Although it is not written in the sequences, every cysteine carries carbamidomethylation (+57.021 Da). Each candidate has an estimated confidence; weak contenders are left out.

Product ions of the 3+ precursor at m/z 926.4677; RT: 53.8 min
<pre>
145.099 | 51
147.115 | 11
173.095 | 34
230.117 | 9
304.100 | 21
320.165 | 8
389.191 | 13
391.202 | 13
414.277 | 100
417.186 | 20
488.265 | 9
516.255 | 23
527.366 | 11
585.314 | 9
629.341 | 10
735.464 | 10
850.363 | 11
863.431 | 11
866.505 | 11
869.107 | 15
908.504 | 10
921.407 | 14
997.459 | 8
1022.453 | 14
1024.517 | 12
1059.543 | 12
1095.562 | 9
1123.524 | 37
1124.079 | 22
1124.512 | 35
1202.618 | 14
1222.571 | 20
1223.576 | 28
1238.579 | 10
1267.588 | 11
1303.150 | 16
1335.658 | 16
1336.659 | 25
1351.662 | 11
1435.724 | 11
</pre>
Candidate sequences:
1. TAGGSGTGAAAQHSQSLENWMAHIPGLK - highly likely
Modified residues: none | Theoretical neutral mass: 2776.3351 Da | Explained intensity: 43% | Cleavages seen: 9 of 27 | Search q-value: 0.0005 | Order taken from the database: T1-A2, G4-S5, G6-A9, A10-W20, A22-H23, P25-L27
Marked peaks:
<pre>
145.099 | 51 (a2+)
147.115 | 11 (y1+)
173.095 | 34 (b2+)
230.117 | 9 (b3+)
304.100 | 21 (n/a)
320.165 | 8 (n/a)
389.191 | 13 (n/a)
391.202 | 13 (n/a)
414.277 | 100 (y4+)
417.186 | 20 (n/a)
488.265 | 9 (n/a)
516.255 | 23 (n/a)
527.366 | 11 (y5+)
585.314 | 9 (n/a)
629.341 | 10 (n/a)
735.464 | 10 (y7+)
850.363 | 11 (n/a)
863.431 | 11 (n/a)
866.505 | 11 (y8+)
869.107 | 15 (y26+++)
908.504 | 10 (n/a)
921.407 | 14 (n/a)
997.459 | 8 (n/a)
1022.453 | 14 (n/a)
1024.517 | 12 (n/a)
1059.543 | 12 (y19++)
1095.562 | 9 (n/a)
1123.524 | 37 (n/a)
1124.079 | 22 (n/a)
1124.512 | 35 (n/a)
1202.618 | 14 (y23++)
1222.571 | 20 (b25-NH3++)
1223.576 | 28 (n/a)
1238.579 | 10 (n/a)
1267.588 | 11 (n/a)
1303.150 | 16 (y26++)
1335.658 | 16 (n/a)
1336.659 | 25 (n/a)
1351.662 | 11 (n/a)
1435.724 | 11 (n/a)
</pre>
Looks chimeric with: GMDIVIVTTANTDEESR, charge 2, m/z 925.95; its peaks: 304.10 [b3+], 391.20 [y3+], 417.19 [b4+], 516.26 [b5+], 629.34 [b6+], 850.36 [y7+], 921.41 [y8+], 1022.45 [y9+], 1335.66 [y12+]

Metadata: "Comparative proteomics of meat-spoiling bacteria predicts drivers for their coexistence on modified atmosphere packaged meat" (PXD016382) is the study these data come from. Sample conditions: material: bacterial cells; medium: meat simulation medium; time: exponential growth phase. enzyme=trypsin. MS instrument: Q Exactive HF-X | fragmentation: HCD.